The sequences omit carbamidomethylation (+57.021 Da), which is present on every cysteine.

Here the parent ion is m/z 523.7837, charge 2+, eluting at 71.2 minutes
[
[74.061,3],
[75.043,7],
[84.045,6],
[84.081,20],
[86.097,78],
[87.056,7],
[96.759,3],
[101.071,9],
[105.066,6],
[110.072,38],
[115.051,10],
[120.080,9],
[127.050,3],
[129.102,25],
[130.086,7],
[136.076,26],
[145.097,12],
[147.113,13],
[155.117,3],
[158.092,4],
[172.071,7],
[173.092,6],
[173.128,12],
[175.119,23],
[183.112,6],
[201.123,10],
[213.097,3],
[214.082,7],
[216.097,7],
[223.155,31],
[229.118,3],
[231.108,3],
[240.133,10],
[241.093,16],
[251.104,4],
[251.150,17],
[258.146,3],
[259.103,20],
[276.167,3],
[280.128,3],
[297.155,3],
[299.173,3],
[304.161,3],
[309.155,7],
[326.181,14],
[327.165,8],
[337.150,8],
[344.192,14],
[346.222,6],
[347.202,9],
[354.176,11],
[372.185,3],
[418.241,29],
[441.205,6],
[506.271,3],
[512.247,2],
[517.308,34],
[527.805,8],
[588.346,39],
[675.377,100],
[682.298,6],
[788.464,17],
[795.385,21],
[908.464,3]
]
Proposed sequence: GGGSLSAVAATR (prob. 99%)
Mods: none; Calculated mass: 1045.5516 Da; Intensity explained: 59%; Bond coverage: 10 of 11; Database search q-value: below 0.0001; Protein: Signal recognition particle 54 kDa protein (TRIADDRAFT_36767, B3SCA1); Protein positions: 256-267; Order not shown by the fragments: none
Peak annotations:
y1+	175.119
y2+	276.167
y3+	347.202
y4+	418.241
y5+	517.308
y6+	588.346
y7+	675.377
y8+	788.464
b2+	115.051
b3+	172.071
b4+	259.103
b5+	372.185
y1-NH3+	158.092
b4-H2O+	241.093
b5-H2O+	354.176
b6-H2O+	441.205
b7-H2O+	512.247
a2+	87.056
a4+	231.108
a5+	344.192
AT-CO internal	145.097
AT internal	173.092
SL-CO internal	173.128
SL-H2O internal	183.112
SL internal	201.123
GSL-H2O internal	240.133
GSL internal	258.146
Imm-T	74.061
Imm-L/I	86.097

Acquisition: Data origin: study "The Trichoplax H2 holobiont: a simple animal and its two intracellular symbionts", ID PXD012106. The sample was taken from Trichoplax sp. H2. The sample: material: whole animals. The proteins underwent trypsin digestion. Fragmentation was carried out by HCD, with Q Exactive as the instrument.